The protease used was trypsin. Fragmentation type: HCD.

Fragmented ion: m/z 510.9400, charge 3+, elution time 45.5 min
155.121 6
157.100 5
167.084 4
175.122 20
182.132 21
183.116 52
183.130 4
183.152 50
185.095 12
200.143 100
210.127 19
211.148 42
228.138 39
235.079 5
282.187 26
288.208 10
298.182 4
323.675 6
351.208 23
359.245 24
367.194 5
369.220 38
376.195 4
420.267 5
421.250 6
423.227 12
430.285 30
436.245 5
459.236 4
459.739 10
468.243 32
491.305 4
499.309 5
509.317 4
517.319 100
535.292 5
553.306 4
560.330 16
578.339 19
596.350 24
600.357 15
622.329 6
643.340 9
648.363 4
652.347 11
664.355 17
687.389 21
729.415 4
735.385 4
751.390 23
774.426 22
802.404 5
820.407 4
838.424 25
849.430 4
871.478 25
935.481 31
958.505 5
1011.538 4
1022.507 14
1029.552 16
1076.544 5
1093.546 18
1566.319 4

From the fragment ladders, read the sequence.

For the precursor at m/z 510.9400 in charge state 3+, the neutral mass is 1529.798 Da.

y ions, from the C-terminus, starting at water plus a proton (19.018):
y1 175.122: +156.104 = R
y2 288.208: +113.086 = L/I
y3 359.245: +71.037 = A
y4 430.285: +71.040 = A
y5 517.319: +87.034 = S
y6 664.355: +147.036 = M(+15.99)
y7 751.390: +87.035 = S
y8 838.424: +87.034 = S
y9 935.481: +97.057 = P
y10 1022.507: +87.026 = S
y11 1093.546: +71.039 = A
Going from the last y ion to the whole peptide (MH+): 437.26 = a stretch of undetermined residues

b ions in order from the N-terminus, measured from a proton (1.007):
b2 228.138: +227.131 = tentatively A + R, or L/I + N, or Q + V, order unknown
b(n) 509.317: +281.179 = a stretch of undetermined residues
b(n) 596.350: +87.033 = S

Between the cleavages of b 228.138 and y 1093.546, by the precursor mass: 210.13 = tentatively L/I + P, order unknown

From these steps alone: (227.131 Da)(210.13 Da)ASPSSM(ox)SAALR. Leu and Ile weigh the same, so both are written L.

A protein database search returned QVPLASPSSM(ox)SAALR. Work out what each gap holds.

227.131 Da is QV, whose residues add up to 227.127.
210.13 Da is PL, whose residues add up to 210.137.
The whole peptide comes to 1529.787 Da, against 1529.798 measured.

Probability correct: 0.99
Interpreted peaks: 157.100: int(SP-CO), 167.084: int(SP-H2O), 175.122: y1, 183.152: int(PL-CO), 185.095: int(SP), 200.143: a2, 210.127: b2-H2O, 211.148: int(PL), 228.138: b2, 235.079: int(SM(ox)), 282.187: int(PLA), 288.208: y2, 323.675: y6-H2O++, 359.245: y3, 367.194: y7-H2O++, 369.220: int(PLAS), 376.195: y7++, 420.267: b4-H2O, 421.250: b4-NH3, 430.285: y4, 436.245: y9-CH4SO++, 459.236: y9-H2O++, 468.243: y9++, 491.305: b5-H2O, 499.309: y5-H2O, 509.317: b5, 517.319: y5, 553.306: int(PLASPS), 578.339: b6-H2O, 596.350: b6, 600.357: y6-CH4SO, 643.340: y13-H2O++, 652.347: y13++, 664.355: y6, 687.389: y7-CH4SO, 751.390: y7, 774.426: y8-CH4SO, 820.407: y8-H2O, 838.424: y8, 871.478: y9-CH4SO, 935.481: y9, 958.505: y10-CH4SO, 1022.507: y10, 1029.552: y11-CH4SO, 1093.546: y11